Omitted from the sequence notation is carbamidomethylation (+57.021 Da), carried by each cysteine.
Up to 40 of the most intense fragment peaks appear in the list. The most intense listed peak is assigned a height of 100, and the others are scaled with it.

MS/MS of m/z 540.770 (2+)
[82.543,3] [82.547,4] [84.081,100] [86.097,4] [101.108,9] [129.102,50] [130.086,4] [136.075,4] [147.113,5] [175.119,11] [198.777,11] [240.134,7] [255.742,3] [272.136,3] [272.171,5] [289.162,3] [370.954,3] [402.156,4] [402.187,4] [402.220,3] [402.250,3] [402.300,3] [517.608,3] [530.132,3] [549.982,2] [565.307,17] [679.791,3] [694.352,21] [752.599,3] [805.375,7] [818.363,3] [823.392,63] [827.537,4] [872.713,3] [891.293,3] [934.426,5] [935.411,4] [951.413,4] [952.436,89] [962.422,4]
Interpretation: KEEEYLNR - 0.99
Mods: none
Calculated mass: 1079.5247 Da
Backbone bonds with an ion: 7 of 7
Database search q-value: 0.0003
Neutral mass: 1079.525 Da
Interpreted peaks: immonium K-NH3 (84.08); immonium L/I (86.10); a1 (101.11); immonium Y (136.08); y1 (175.12); b2-H2O (240.13); y2-NH3 (272.14); y2 (289.16); y3 (402.25); y4 (565.31); y5 (694.35); y6-H2O (805.38); y6 (823.39); y7-H2O (934.43); y7-NH3 (935.41); y7 (952.44)

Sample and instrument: Sample origin: Schistosoma mansoni. Recorded for this sample: material: esophageal fragment of adult worm; time: adult, 45 days after mouse infection. Peptides were generated by digestion with trypsin. Which instrument? Q Exactive HF.